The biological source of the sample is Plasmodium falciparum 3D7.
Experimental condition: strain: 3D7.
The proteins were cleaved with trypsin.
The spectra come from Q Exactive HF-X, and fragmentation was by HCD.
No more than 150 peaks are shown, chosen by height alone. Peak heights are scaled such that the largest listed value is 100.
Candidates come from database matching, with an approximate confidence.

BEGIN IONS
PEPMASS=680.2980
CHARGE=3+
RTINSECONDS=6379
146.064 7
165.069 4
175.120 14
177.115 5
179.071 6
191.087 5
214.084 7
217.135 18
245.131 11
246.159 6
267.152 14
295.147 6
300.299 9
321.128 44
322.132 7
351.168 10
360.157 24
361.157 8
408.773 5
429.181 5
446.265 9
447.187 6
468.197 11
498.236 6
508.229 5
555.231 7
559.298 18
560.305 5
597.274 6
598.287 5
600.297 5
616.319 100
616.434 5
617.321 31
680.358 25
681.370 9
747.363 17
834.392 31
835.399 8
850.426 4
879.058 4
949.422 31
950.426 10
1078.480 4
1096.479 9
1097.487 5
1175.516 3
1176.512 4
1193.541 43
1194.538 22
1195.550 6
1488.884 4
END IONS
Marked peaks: 175.120 [y1 +R]; 246.159 [y2 +A]; 559.298 [y5 +GQQ]; 616.319 [y6 +G]; 747.363 [y7 +M]; 834.392 [y8 +S]; 949.422 [y9 +D]; 1096.479 [y10 +F]; 1193.541 [y11 +P]; 597.274 [y11²⁺]; 321.128 [b2 +(+42.01)-MF]; 468.197 [b3 +F]; 555.231 [b4 +S]; 1078.480 [y10-H2O]; 1176.512 [y11-NH3]; 146.064 [a1]; 217.135 [internal-FP-CO]; 245.131 [internal-FP]; 267.152 [internal-FF-CO]; 295.147 [internal-FF]; 360.157 [internal-PFD]; 447.187 [internal-PFDS]; 322.132 [b2 M+1]; 361.157 [internal-PFD M+1]; 560.305 [y5 M+1]; 617.321 [y6 M+1]; 835.399 [y8 M+1]; 950.426 [y9 M+1]; 1097.487 [y10 M+1]; 1194.538 [y11 M+1]; 1195.550 [y11 M+2]
ID: (+42.01)-MFFSSGFPFDSMGGQQAR (high, 99%)
Mods: acetylation on the N-terminus | Molecular formula: C91H127N23O27S2 | Mass error: +0.4 ppm | Matched intensity: 79% | Cleavages seen: 12 of 17 | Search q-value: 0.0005 | Organism: Plasmodium falciparum | Residues whose order the peaks leave open: M1-F2, S5-F7, G14-Q16